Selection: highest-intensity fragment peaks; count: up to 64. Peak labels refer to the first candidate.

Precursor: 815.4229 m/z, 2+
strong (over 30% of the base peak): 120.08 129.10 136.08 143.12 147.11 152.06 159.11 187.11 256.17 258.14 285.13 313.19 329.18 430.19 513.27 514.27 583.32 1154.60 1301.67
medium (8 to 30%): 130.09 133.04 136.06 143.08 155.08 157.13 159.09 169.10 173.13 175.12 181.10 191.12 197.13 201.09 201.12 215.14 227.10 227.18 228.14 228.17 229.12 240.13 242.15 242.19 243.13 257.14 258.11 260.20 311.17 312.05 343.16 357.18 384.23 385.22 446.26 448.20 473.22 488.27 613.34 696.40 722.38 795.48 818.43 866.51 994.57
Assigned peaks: y(1) +K = 147.11; y(2) +I = 260.20; y(4) +GE = 446.26; y(5) +H = 583.32; y(6) +L = 696.40; y(7) +V = 795.48; y(8) +A = 866.51; y(9) +Q = 994.57; y(10) +C[+57.0215] = 1154.60; y(11) +F = 1301.67; y(13)^2 +AA = 722.38; b(2) +SV = 187.11; b(3) +A = 258.14; b(4) +A = 329.18; y(1)-H2O = 129.10; y(1)-NH3 = 130.09; y(2)-H2O = 242.19; b(2)-H2O = 169.10; b(3)-H2O = 240.13; b(4)-H2O = 311.17; a(2) = 159.11; VAA internal = 242.15; F immonium = 120.08; C(cam) immonium = 133.04
Peptide: SVAAFC[+57.0215]QAVLHGEIK
Confidence in the match: almost certain
Close rivals: nothing close
Modifications: carbamidomethylation on C6
Monoisotopic mass: 1628.8345 Da
Error: -2.0 ppm
From protein: Protein disulfide-isomerase A2 (Pdia2, D3Z6P0)
Neutral mass: 1628.831 Da
Peptide ends: one end was not made by the enzyme

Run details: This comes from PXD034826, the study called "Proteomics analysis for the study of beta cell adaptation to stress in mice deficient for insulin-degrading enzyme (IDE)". Biological source: Mus musculus. Conditions of this sample: strain: NOD; material: pancreatic islets. Enzymatic digestion was performed using trypsin. Analysis was carried out on timsTOF. Fragment peaks have been charge-reduced to 1+ wherever their charge could be determined.